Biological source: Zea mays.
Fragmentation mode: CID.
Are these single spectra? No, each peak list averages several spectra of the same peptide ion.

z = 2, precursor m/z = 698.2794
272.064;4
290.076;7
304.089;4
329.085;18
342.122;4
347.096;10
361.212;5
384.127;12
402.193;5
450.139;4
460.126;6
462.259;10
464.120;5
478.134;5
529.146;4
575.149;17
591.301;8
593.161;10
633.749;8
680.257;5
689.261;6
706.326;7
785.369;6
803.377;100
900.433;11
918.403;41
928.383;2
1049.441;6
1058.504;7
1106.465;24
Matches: {"EC[+57.0215]GMDPDETVSR": 0.99}
Theoretical neutral mass: 1394.5442 Da | Share of listed intensity explained: 88% | Cleavages seen: 9 of 11
What each peak is:
ion	m/z
y3 +VSR	361.21
y4 +T	462.26
y5 +E	591.30
y6 +D	706.33
y7 +P	803.38
y7^2	402.19
y8 +D	918.40
y9 +M	1049.44
y10 +G	1106.47
y11^2 +C[+57.0215]	633.75
b2 +EC[+57.0215]	290.08
b3 +G	347.10
b4 +M	478.13
b5 +D	593.16
y7-H2O	785.37
b2-H2O	272.06
b3-H2O	329.09
b4-H2O	460.13
b5-H2O	575.15
a4	450.14
p-H2O^2	689.26
internal GMD	304.09
internal PDE	342.12
internal C[+57.0215]GMD	464.12